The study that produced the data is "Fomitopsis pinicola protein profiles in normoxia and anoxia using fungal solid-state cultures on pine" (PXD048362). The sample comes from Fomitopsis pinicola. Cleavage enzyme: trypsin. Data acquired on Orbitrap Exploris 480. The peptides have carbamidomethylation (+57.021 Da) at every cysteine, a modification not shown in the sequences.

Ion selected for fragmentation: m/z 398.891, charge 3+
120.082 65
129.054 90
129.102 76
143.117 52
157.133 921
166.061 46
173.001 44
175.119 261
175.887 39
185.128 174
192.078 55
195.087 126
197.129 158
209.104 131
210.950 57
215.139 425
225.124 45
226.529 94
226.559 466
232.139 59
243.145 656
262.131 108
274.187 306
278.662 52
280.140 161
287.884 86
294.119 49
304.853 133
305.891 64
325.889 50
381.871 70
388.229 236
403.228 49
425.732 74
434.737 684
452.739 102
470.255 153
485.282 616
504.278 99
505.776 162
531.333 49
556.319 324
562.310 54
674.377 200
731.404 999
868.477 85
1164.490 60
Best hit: ALAAHGGLTEVR, 99%
PTMs: none | Theoretical neutral mass: 1193.6517 Da | Explained intensity: 58% | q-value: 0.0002 | Observed mass: 1193.651 Da | Order not fixed by the main ion series: G7-L8
Peak identities:
120.082 65 ?
129.054 90 ?
129.102 76 ?
143.117 52 ?
157.133 921 a2
166.061 46 ?
173.001 44 ?
175.119 261 y1
175.887 39 ?
185.128 174 b2
192.078 55 ?
195.087 126 internal HG
197.129 158 internal LT-H2O
209.104 131 internal AH
210.950 57 ?
215.139 425 internal LT
225.124 45 ?
226.529 94 ?
226.559 466 ?
232.139 59 ?
243.145 656 ?
262.131 108 ?
274.187 306 y2
278.662 52 ?
280.140 161 internal AAH
287.884 86 ?
294.119 49 ?
304.853 133 ?
305.891 64 ?
325.889 50 ?
381.871 70 ?
388.229 236 ?
403.228 49 y3
425.732 74 y8-H2O 2+
434.737 684 y8 2+
452.739 102 ?
470.255 153 y9 2+
485.282 616 ?
504.278 99 y4
505.776 162 y10 2+
531.333 49 ?
556.319 324 ?
562.310 54 y11 2+
674.377 200 y6
731.404 999 y7
868.477 85 y8
1164.490 60 ?